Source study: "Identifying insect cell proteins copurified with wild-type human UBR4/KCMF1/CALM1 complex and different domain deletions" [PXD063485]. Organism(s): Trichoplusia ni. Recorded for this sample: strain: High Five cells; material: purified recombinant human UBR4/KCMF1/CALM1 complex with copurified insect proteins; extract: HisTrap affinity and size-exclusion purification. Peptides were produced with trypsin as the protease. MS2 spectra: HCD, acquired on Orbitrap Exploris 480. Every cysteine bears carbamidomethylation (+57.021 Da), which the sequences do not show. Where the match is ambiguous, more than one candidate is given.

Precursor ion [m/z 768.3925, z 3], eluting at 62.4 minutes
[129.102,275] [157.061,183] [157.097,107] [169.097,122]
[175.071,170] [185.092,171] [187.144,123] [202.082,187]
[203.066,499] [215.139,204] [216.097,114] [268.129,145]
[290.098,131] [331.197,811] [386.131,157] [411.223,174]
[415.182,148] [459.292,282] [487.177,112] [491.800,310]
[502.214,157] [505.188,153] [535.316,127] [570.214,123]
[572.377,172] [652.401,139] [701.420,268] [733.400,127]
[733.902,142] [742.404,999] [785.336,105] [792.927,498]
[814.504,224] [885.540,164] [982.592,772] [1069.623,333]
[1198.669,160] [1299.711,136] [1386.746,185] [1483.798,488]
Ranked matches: {"SDSNTTLTPSTESPALEIKPSK": "very strong"}
Calculated mass: 2302.1540 Da
Explained intensity: 94%
Bond coverage: 16 of 21
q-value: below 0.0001
Residues the ladder does not order: S1-D2, N4-T5, T6-L7, P20-K22
Ions assigned:
| m/z | ion |
|---|---|
| 331.197 | y3 |
| 459.292 | y4 |
| 572.377 | y5 |
| 701.420 | y6 |
| 814.504 | y7 |
| 885.540 | y8 |
| 982.592 | y9 |
| 491.800 | y9++ |
| 1069.623 | y10 |
| 535.316 | y10++ |
| 1198.669 | y11 |
| 1299.711 | y12 |
| 1386.746 | y13 |
| 1483.798 | y14 |
| 742.404 | y14++ |
| 792.927 | y15++ |
| 203.066 | b2 |
| 290.098 | b3 |
| 505.188 | b5 |
| 129.102 | y1-H2O |
| 157.097 | y3-H2O++ |
| 733.400 | y14-H2O++ |
| 386.131 | b4-H2O |
| 487.177 | b5-H2O |
| 175.071 | a2 |
| 169.097 | int. PA |
| 185.092 | int. PS |
| 187.144 | int. TL-CO |
| 202.082 | int. SN |
| 215.139 | int. TL |
| 216.097 | int. NT |
| 411.223 | int. PALE |
| 415.182 | int. PSTE |
| 502.214 | int. PSTES |
| 652.401 | int. PALEIK |
| 733.902 | y14-H2O++ iso1 |